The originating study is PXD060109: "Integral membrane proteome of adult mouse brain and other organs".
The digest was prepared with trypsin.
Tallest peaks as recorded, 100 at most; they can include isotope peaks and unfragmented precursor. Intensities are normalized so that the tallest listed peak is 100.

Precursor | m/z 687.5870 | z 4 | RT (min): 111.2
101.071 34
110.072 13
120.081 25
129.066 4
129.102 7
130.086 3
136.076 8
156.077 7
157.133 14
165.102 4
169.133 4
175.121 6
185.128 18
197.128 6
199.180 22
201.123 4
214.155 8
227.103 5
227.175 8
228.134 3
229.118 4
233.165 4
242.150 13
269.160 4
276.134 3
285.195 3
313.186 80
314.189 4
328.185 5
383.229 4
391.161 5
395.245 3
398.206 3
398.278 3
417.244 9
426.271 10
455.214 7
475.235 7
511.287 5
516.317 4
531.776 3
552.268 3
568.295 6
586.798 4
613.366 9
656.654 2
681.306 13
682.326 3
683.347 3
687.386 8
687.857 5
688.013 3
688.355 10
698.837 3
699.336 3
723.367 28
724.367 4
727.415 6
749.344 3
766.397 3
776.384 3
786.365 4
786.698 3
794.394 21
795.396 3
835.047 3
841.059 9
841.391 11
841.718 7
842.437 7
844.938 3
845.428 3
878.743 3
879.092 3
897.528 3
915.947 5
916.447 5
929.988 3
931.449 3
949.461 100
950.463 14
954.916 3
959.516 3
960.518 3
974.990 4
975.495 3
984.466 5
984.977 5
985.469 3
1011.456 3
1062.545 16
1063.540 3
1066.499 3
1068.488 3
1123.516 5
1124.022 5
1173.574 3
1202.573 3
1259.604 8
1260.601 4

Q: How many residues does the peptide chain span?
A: Peptide length = 23 residues.

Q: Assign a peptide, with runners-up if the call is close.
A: ILFQDYHSFVTHGC[+57.0215]TVDNPVLER (0.99)

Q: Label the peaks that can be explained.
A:
immonium Q: 101.071
immonium F: 120.081
a2: 199.180
immonium H: 110.072
y21+++ 13C: 841.391
y3: 417.244
y21+++: 841.059
y5: 613.366
immonium Y: 136.076
b2: 227.175
y11: 1259.604
y7: 842.437
y21+++ 13C2: 841.718
y1: 175.121
y6: 727.415
y16++: 915.947
y19++ 13C: 1124.022
internal FQD: 391.161
y17++: 984.466
precursor+++: 916.447
y19++: 1123.516
y11 13C: 1260.601
y4: 516.317
y22+++: 878.743
y12++: 698.837
y12++ 13C: 699.336
y19+++: 749.344
y10: 1202.573
y17+++: 656.654
Probably co-isolated: ALQLPEPDLEIH, charge 2, m/z 687.87; its peaks: y1 156.077, b2 185.128, y2 269.160, b3 313.186, y3 398.206, b4 426.271, y4 511.287, y6 723.367, y8 949.461, y9 1062.545